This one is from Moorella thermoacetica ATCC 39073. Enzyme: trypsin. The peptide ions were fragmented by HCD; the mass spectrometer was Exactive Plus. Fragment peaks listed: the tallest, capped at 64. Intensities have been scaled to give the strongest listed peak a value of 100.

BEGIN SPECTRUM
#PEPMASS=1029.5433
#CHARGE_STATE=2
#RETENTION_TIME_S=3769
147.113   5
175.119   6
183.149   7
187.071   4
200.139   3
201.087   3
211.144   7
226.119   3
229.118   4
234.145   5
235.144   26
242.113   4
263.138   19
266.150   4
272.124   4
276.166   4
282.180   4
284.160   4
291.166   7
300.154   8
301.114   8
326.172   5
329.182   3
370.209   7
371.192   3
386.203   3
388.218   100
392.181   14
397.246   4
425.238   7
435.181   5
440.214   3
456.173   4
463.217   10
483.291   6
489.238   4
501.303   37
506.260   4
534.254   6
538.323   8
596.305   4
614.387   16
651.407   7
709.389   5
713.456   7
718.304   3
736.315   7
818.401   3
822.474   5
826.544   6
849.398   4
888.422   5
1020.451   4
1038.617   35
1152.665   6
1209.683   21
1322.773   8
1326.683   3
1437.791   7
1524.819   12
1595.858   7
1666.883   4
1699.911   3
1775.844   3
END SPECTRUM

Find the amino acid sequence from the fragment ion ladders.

The precursor at m/z 1029.5433 with charge 2+ has a neutral mass of 2057.072 Da.

From a start of water plus a proton (19.018), the y ions read from the C-terminal end:
y1 147.113: +128.095 = K
y2 234.145: +87.032 = S
y3 291.166: +57.021 = G
y4 388.218: +97.052 = P
y5 501.303: +113.085 = L/I
y6 614.387: +113.084 = L/I
y7 713.456: +99.069 = V
y8 826.544: +113.088 = L/I
y10 1038.617: +212.073 = a gap that fits D + P (order open)
y11 1152.665: +114.048 = N
y12 1209.683: +57.018 = G
y13 1322.773: +113.090 = L/I
y14 1437.791: +115.018 = D
y15 1524.819: +87.028 = S
y16 1595.858: +71.039 = A
y17 1666.883: +71.025 = A
What is left from the last y ion to MH+: 391.20 = a gap that this step does not resolve

Stepping through the b ions from the N-terminus, beginning from a proton (1.007):
b2 263.138: +262.131 = a gap that fits V + Y (order open)
b3 392.181: +129.043 = E
b4 463.217: +71.036 = A
b5 534.254: +71.037 = A
b7 736.315: +202.061 = a gap that fits A + M, or D + S (order open)
b8 849.398: +113.083 = L/I

Putting the steps together: [262.131 Da]EAASDLGN[212.073 Da]LVLLPGSK. This is not a full sequence. Read L as L or I.

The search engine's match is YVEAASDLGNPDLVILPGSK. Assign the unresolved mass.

262.131: YV, 262.132 by calculation
212.073: PD, 212.080 by calculation
Total: 2057.068 Da calculated, 2057.072 Da from the precursor.

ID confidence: 99%
Fragment annotation: {"y1": 147.113, "y2": 234.145, "y3": 291.166, "y4": 388.218, "y5": 501.303, "y6": 614.387, "y7": 713.456, "y8": 826.544, "y10": 1038.617, "y11": 1152.665, "y12": 1209.683, "y13": 1322.773, "y14": 1437.791, "y15": 1524.819, "y16": 1595.858, "y17": 1666.883, "b2": 263.138, "b3": 392.181, "b4": 463.217, "b5": 534.254, "b7": 736.315, "b8": 849.398, "y4-H2O": 370.209, "y4-NH3": 371.192, "y5-H2O": 483.291, "b7-H2O": 718.304, "a2": 235.144, "a5": 506.260, "internal-LP-CO": 183.149, "internal-EA": 201.087, "internal-LP": 211.144, "internal-VE": 229.118, "internal-PGS": 242.113, "internal-EAA": 272.124, "internal-VEA": 300.154, "internal-PDL": 326.172, "internal-PDLV": 425.238, "internal-NPDL": 440.214, "internal-PDLVI": 538.323, "internal-PDLVIL": 651.407}